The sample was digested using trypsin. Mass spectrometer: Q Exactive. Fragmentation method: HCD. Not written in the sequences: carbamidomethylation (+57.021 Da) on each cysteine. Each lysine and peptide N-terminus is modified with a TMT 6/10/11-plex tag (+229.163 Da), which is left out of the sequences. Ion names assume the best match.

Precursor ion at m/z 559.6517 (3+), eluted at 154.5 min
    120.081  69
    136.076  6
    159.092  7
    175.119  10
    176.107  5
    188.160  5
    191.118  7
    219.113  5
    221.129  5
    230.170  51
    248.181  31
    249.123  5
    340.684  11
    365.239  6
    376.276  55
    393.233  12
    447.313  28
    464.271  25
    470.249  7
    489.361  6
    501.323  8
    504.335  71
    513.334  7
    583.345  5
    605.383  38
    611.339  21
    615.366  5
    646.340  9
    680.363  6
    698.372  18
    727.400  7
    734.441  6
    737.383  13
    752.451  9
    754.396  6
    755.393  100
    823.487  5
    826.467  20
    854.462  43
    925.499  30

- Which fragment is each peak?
  120.081: Imm-F | 136.076: Imm-Y | 191.118: int. AF-CO | 219.113: int. AF | 221.129: int. FT-CO | 230.170: tag ion | 249.123: int. FT | 365.239: a1 | 376.276: y1 | 393.233: b1 | 447.313: y2 | 464.271: b2 | 504.335: y3 | 583.345: a3 | 605.383: y4 | 611.339: b3 | 680.363: b4-H2O | 698.372: b4 | 727.400: a5 | 734.441: y5-H2O | 737.383: b5-H2O | 752.451: y5 | 755.393: b5 | 823.487: y6 | 826.467: a6 | 854.462: b6 | 925.499: b7

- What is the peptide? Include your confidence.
  YAFSGVAFTGAK (confidence 99%)